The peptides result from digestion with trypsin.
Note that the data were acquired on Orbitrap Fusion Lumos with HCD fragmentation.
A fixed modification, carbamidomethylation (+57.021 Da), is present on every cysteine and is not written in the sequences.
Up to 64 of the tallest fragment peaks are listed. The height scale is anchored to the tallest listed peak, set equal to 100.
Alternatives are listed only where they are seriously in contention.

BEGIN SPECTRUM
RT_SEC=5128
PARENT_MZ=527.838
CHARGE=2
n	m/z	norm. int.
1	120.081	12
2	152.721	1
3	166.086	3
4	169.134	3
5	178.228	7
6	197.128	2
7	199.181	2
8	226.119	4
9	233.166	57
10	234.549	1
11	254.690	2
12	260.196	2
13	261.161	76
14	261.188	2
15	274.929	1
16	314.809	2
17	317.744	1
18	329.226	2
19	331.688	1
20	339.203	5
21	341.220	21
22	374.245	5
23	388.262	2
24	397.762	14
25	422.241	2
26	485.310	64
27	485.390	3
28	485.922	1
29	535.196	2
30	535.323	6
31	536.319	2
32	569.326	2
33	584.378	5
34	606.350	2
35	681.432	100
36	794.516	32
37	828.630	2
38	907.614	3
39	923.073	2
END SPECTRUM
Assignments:
y2	260.196
y4	485.310
y5	584.378
y6	681.432
y6(2+)	341.220
y7	794.516
y7(2+)	397.762
b2	261.161
b3	374.245
a2	233.166
internal PV-CO	169.134
internal PV	197.128
internal PQ	226.119
internal PQL	339.203
internal PVPQ	422.241
internal PVPQL	535.323
F immonium	120.081
Rank 1: FLLPVPQLK, very high
PTMs: none
Formula: C53H87N11O11
Backbone bonds with an ion: 5 of 8
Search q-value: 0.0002
Order taken from the database: F1-L2, P6-Q7, L8-K9